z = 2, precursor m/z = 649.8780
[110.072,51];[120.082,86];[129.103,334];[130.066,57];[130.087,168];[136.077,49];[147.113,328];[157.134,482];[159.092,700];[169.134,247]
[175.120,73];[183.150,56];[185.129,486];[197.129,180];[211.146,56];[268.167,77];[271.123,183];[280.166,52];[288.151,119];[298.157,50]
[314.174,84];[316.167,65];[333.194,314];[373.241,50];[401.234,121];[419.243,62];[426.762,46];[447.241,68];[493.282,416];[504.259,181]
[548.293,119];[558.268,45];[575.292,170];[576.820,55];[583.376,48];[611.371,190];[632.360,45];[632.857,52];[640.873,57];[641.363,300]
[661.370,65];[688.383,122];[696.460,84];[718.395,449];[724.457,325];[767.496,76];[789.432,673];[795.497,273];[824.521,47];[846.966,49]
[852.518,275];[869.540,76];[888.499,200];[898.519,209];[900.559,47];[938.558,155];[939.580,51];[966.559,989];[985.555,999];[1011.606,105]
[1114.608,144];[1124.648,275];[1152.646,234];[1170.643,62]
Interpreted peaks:
| m/z | ion |
|---|---|
| 147.113 | y1 |
| 333.194 | y2 |
| 447.241 | y3 |
| 504.259 | y4 |
| 575.292 | y5 |
| 688.383 | y6 |
| 898.519 | y8 |
| 1011.606 | y9 |
| 288.151 | b2 |
| 401.234 | b3 |
| 611.371 | b5 |
| 724.457 | b6 |
| 795.497 | b7 |
| 852.518 | b8 |
| 426.762 | b8++ |
| 966.559 | b9 |
| 1152.646 | b10 |
| 576.820 | b10++ |
| 129.103 | y1-H2O |
| 130.087 | y1-NH3 |
| 316.167 | y2-NH3 |
| 558.268 | y5-NH3 |
| 271.123 | b2-NH3 |
| 373.241 | a3 |
| 583.376 | a5 |
| 696.460 | a6 |
| 767.496 | a7 |
| 824.521 | a8 |
| 1124.648 | a10 |
| 640.873 | prec-H2O++ |
| 641.363 | prec-NH3++ |
| 157.134 | internal LA-CO |
| 183.150 | internal IP-CO |
| 185.129 | internal LA |
| 211.146 | internal IP |
| 159.092 | imm. W |
Putative peptide: MRIPLLAGNWK (prob. 99%)
Modified residues: none | Monoisotopic mass: 1297.7329 Da | Mass error: +6.6 ppm | Backbone bonds with an ion: 8 of 10 | Protein match: Triosephosphate isomerase (tpiA, A0A1M6C4Q7) | Stretches of unproven order: M1-R2, P4-L5

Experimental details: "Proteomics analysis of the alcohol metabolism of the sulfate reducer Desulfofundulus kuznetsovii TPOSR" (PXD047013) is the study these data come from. The specimen is from Desulfofundulus sp. TPOSR. Sample conditions: strain: TPOSR (DSM 110707); genome: GCF_011393055.1; material: cells; treatment: lactate (20 mM) as electron donor; time: mid-exponential phase. Digestion enzyme: trypsin. These are HCD spectra acquired on Orbitrap Exploris 480.